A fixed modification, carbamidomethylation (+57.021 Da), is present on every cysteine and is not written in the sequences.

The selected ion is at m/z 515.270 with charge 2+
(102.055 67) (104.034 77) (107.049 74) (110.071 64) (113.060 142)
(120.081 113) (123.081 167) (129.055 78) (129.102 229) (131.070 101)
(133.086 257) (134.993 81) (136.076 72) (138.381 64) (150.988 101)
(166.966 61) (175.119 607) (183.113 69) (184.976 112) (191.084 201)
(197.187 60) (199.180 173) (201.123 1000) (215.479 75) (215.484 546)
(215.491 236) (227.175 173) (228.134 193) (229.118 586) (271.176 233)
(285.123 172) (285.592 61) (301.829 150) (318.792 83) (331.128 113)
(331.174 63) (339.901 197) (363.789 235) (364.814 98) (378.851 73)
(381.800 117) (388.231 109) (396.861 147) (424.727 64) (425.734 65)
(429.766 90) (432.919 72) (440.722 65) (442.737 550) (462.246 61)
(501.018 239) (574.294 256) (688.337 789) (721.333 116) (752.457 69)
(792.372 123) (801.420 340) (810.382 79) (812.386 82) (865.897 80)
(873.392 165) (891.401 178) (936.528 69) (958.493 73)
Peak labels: 175.119 y1, 388.231 y3, 574.294 y5, 688.337 y6, 801.420 y7, 229.118 b2, 201.123 a2
Possible sequences: {"DLLNADNVR": 0.98}
PTMs: none
Chemical formula: C42H72N14O16
Intensity explained: 33%
Cleavages seen: 5 of 8
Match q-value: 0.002
Protein match: Slr1576 protein (slr1576, P74609)
Protein positions: 77-85
Species: Synechocystis sp.
Order taken from the database: D1-L2, A5-D6, N7-V8

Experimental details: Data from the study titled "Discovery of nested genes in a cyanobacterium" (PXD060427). The analysed material came from Synechocystis sp. PCC 6803. The study combined ribosome profiling and deep proteomics to identify nested genes in the cyanobacterium Synechocystis sp. PCC 6803. FLAG-tagged proteins, including nested-gene products and their host-gene products, with sfGFP-FLAG as control, were expressed from a rhamnose-inducible plasmid and subjected to anti-FLAG co-immunoprecipitation in triplicate. Sample details: strain: PCC 6803; material: cells; genotype: wild type with plasmid pVZ322S expressing Slr1079-3xFLAG; treatment: bait: Slr1079-3xFLAG; time: 24 h after rhamnose induction; medium: CD medium (high-density cultivation); extract: anti-FLAG co-immunoprecipitation eluate. The peptides come from proteins digested with trypsin. Mass spectrometer used: Q Exactive HF. Charge deconvolution was applied to those fragments whose charge was readable.